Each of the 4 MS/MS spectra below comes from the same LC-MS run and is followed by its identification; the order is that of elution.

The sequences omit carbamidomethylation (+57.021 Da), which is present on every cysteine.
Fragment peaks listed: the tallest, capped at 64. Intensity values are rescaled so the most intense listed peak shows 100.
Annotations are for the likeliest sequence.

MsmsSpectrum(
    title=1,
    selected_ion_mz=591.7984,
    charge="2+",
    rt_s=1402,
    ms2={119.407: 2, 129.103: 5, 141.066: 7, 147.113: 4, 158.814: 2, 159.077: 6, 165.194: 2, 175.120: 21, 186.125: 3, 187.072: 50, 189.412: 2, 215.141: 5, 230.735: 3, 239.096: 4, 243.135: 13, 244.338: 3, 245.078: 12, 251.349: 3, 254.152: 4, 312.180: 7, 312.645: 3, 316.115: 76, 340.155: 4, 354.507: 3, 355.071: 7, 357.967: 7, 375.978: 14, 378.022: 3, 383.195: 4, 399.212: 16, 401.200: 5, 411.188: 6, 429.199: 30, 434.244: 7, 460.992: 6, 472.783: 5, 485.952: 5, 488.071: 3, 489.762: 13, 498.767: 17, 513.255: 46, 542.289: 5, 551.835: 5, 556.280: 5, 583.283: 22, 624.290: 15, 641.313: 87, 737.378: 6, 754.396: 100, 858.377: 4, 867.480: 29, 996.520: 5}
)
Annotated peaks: {"159.077": "a2", "175.120": "y1", "187.072": "b2", "215.141": "internal EL-CO", "243.135": "internal EL", "245.078": "internal DE", "312.180": "y2", "312.645": "y5-NH3 2+", "316.115": "b3", "399.212": "y3", "411.188": "b4-H2O", "429.199": "b4", "434.244": "y7 2+", "489.762": "y8-H2O 2+", "498.767": "y8 2+", "513.255": "y4", "542.289": "b5", "556.280": "y9 2+", "583.283": "p-NH3 2+", "624.290": "y5-NH3", "641.313": "y5", "737.378": "y6-NH3", "754.396": "y6", "867.480": "y7", "996.520": "y8"}
Best hit: ADELLQNSHR
P(correct): 0.99
Calculated monoisotopic mass: 1181.5789 Da; Precursor neutral mass: 1181.582 Da; Residues the ladder does not order: none

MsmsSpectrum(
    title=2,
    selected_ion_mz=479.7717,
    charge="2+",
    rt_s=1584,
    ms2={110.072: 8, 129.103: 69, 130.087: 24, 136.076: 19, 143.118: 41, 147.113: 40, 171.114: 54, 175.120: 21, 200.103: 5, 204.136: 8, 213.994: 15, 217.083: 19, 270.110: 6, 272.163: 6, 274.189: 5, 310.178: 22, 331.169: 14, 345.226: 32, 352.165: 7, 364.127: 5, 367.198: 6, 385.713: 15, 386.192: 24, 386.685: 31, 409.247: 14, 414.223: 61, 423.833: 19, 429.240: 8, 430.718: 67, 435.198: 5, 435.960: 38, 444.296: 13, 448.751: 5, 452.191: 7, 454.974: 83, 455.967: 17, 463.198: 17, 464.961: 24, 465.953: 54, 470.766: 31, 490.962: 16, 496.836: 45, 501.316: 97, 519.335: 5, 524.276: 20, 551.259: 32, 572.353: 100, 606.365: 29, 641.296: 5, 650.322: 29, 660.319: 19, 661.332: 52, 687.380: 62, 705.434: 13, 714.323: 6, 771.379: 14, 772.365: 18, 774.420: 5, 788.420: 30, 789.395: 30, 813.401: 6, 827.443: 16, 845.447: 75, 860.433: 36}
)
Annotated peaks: {"143.118": "a2", "171.114": "b2", "175.120": "y1", "272.163": "b3", "274.189": "y2", "345.226": "y3", "385.713": "y8-H2O 2+", "414.223": "y9-H2O 2+", "444.296": "y4", "470.766": "p-H2O 2+", "501.316": "y5", "572.353": "y6", "687.380": "y7", "788.420": "y8", "827.443": "y9-H2O", "845.447": "y9"}
Best hit: LGTDAGVAVR
P(correct): 0.99
Calculated monoisotopic mass: 957.5243 Da; Precursor neutral mass: 957.529 Da; Residues the ladder does not order: none

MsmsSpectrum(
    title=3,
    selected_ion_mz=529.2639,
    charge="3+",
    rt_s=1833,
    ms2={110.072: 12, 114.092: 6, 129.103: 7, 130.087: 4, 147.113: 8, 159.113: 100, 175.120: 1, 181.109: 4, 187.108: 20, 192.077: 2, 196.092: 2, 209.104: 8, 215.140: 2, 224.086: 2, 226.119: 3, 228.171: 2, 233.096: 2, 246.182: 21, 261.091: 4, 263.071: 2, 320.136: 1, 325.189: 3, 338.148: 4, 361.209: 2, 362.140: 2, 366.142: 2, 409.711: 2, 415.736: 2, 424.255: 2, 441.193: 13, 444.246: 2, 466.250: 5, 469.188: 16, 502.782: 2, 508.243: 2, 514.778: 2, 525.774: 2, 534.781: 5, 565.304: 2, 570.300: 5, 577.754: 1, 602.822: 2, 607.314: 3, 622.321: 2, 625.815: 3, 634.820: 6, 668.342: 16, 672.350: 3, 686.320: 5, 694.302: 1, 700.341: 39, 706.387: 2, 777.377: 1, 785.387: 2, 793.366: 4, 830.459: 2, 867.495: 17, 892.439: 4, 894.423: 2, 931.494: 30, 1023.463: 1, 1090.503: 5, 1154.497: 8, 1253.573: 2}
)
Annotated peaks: {"110.072": "imm(H)", "129.103": "y1-H2O", "130.087": "y1-NH3", "147.113": "y1", "159.113": "a2", "181.109": "y3 2+", "187.108": "b2", "209.104": "internal AH", "226.119": "internal PQ", "228.171": "y2-H2O", "233.096": "internal ME-CO", "246.182": "y2", "261.091": "internal ME", "263.071": "internal M(ox)D", "320.136": "internal EAH-H2O", "325.189": "internal PQV", "338.148": "internal EAH", "361.209": "y3", "362.140": "internal VM(ox)D", "424.255": "internal PQVV", "444.246": "y4-CH4SO", "466.250": "y8 2+", "469.188": "internal MEAH", "502.782": "y9-CH4SO 2+", "508.243": "y4", "525.774": "y9-H2O 2+", "534.781": "y9 2+", "570.300": "y10 2+", "602.822": "y11-CH4SO 2+", "607.314": "y5", "625.815": "y11-H2O 2+", "634.820": "y11 2+", "668.342": "y12-CH4SO 2+", "686.320": "internal PQVVM(ox)D", "700.341": "y12 2+", "706.387": "y6", "867.495": "y8-CH4SO", "931.494": "y8"}
Best hit: SVMEAHPQVVM(ox)DVK
P(correct): 0.99
Calculated monoisotopic mass: 1584.7640 Da; Precursor neutral mass: 1584.770 Da; Residues the ladder does not order: S1-V2, P7-Q8

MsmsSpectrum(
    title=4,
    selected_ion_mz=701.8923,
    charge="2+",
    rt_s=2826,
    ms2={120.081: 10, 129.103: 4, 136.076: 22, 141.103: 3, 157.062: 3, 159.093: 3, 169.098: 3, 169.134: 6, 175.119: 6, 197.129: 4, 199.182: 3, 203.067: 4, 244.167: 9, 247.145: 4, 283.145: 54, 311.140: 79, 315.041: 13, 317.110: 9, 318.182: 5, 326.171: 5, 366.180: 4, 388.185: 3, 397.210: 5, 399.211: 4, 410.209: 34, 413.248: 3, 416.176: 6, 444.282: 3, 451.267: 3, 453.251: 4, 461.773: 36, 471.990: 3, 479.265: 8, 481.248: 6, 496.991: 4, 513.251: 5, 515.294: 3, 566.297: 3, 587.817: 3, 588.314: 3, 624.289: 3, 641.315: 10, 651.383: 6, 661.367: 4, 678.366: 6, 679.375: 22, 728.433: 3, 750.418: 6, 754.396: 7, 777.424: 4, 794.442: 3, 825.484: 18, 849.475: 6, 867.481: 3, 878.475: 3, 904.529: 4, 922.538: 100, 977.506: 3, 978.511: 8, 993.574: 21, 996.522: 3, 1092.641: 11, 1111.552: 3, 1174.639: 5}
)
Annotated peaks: {"120.081": "imm(F)", "129.103": "y1-H2O", "136.076": "imm(Y)", "141.103": "internal AP-CO", "169.098": "internal AP", "244.167": "y2", "247.145": "internal FV", "283.145": "a2", "311.140": "b2", "318.182": "internal FVA", "366.180": "internal PPGN", "410.209": "b3", "413.248": "y8 2+", "444.282": "y4", "453.251": "a4", "461.773": "y9 2+", "479.265": "internal PPGNI", "481.248": "b4", "566.297": "internal PPGNIS", "728.433": "y7", "825.484": "y8", "904.529": "y9-H2O", "922.538": "y9", "993.574": "y10", "1092.641": "y11"}
Best hit: YFVAPPGNISLPK
P(correct): 0.99
Calculated monoisotopic mass: 1401.7656 Da; Precursor neutral mass: 1401.770 Da; Residues the ladder does not order: Y1-F2, G7-I9, S10-L11, P12-K13

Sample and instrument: This one is from Homo sapiens. Acquired with HCD fragmentation.